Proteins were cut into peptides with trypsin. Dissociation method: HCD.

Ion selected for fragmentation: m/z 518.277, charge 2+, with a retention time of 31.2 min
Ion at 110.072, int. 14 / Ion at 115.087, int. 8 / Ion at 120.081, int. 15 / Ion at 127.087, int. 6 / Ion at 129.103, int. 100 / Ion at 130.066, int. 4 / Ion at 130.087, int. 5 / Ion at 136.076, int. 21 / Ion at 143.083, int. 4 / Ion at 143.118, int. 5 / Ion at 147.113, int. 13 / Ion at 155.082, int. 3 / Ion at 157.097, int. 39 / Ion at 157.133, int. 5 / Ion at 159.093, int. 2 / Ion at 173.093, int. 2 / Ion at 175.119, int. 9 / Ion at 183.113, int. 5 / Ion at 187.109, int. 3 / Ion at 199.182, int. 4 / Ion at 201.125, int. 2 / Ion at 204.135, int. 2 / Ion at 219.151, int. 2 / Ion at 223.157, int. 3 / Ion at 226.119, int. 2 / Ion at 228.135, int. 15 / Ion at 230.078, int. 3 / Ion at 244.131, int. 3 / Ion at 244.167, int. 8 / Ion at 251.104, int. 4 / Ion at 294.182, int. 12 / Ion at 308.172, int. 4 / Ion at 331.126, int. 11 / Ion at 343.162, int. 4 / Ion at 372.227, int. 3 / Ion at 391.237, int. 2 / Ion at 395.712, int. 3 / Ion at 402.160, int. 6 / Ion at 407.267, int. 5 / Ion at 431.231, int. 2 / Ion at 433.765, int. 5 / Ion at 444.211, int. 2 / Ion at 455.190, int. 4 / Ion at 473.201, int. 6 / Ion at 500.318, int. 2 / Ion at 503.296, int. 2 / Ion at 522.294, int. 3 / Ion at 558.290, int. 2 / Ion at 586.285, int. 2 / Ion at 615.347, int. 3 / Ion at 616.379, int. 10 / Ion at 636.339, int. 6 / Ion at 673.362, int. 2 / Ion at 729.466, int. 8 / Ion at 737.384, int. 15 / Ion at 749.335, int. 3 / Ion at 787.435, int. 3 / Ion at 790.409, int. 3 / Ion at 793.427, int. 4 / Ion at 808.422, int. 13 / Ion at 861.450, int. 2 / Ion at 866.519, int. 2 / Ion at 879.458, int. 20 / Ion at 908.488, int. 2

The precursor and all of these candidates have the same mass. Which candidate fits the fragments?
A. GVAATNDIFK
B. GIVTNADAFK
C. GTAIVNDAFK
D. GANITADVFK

A fits best. Count the b and y ions that match: 10 for A, 2 for B, 2 for C and 2 for D.

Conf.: confident, 99%
Labelled peaks: a2 = 129.103; b2 = 157.097; y8 = 879.458; b3 = 228.135; y6 = 737.384; immonium F = 120.081; y1 = 147.113; y7 = 808.422; y2 = 294.182; int. TND = 331.126; int. AA-CO = 115.087; y5 = 636.339; int. ATND = 402.160; y1-NH3 = 130.087; y3 = 407.267; int. AA = 143.083; int. NDI = 343.162; y7-H2O²⁺ = 395.712; int. ND = 230.078; int. AAT = 244.131; y4 = 522.294; y7-H2O = 790.409; int. AT-H2O = 155.082; y8-H2O = 861.450; int. AT = 173.093; y8-H2O²⁺ = 431.231; int. TNDI = 444.211; int. AAT-H2O = 226.119